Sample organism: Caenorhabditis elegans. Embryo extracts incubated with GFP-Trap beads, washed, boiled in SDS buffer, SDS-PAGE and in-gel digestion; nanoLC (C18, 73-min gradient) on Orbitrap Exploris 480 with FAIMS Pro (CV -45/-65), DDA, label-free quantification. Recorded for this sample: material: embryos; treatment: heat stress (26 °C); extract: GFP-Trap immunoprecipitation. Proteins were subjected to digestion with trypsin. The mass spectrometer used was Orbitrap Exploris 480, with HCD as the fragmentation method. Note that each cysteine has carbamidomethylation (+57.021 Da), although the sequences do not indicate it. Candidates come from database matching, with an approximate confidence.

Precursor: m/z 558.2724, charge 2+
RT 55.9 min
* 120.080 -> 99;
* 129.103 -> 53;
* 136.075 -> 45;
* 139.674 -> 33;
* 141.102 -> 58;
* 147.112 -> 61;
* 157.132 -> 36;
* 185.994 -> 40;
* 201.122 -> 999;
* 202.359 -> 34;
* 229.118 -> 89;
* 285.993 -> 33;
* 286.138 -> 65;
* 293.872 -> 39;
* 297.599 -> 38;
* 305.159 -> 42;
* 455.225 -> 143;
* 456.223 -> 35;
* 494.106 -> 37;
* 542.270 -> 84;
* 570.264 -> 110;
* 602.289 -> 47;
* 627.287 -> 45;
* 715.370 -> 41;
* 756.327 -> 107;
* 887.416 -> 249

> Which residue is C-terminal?
Leucine or isoleucine (L/I).

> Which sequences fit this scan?
DIGDLFHGEI, 99%

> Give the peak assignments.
{"455.225": "y4", "602.289": "y5", "715.370": "y6", "887.416": "y8", "229.118": "b2", "286.138": "b3", "201.122": "a2", "120.080": "imm F"}